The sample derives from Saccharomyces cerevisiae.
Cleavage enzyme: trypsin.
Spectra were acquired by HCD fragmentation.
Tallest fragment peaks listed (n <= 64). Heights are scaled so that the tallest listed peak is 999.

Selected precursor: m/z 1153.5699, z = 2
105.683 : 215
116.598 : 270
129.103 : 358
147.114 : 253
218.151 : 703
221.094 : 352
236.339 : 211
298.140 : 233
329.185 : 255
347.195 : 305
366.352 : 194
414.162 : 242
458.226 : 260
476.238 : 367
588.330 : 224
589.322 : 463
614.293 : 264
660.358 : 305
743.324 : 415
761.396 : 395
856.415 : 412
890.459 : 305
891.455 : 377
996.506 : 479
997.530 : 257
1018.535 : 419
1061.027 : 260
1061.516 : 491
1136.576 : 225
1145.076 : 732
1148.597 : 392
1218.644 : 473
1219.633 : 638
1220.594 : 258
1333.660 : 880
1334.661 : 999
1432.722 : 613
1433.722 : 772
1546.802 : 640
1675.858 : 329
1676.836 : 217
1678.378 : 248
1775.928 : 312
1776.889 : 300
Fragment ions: y1 = 147.114, y2 = 218.151, y3 = 347.195, y4 = 476.238, y5 = 589.322, y6 = 660.358, y7 = 761.396, y8 = 890.459, y9 = 1018.535, y11 = 1218.644, y12 = 1333.660, y13 = 1432.722, y16 = 1775.928, y1-H2O = 129.103, y3-H2O = 329.185, y4-H2O = 458.226, b3-H2O = 298.140, b7-H2O = 614.293, b8-H2O = 743.324, b9-H2O = 856.415, parent-NH3^2+ = 1145.076, y12 M+1 = 1334.661, y13 M+1 = 1433.722
Suggested sequence: VSESGATELVDAEKETALEEAK 0.99
Modified residues: none
Formula: C96H160N24O41
Cleavages seen: 13 of 21
From protein: Mitochondrial import inner membrane translocase subunit TIM54 (TIM54, P47045)
Protein's organism: Saccharomyces cerevisiae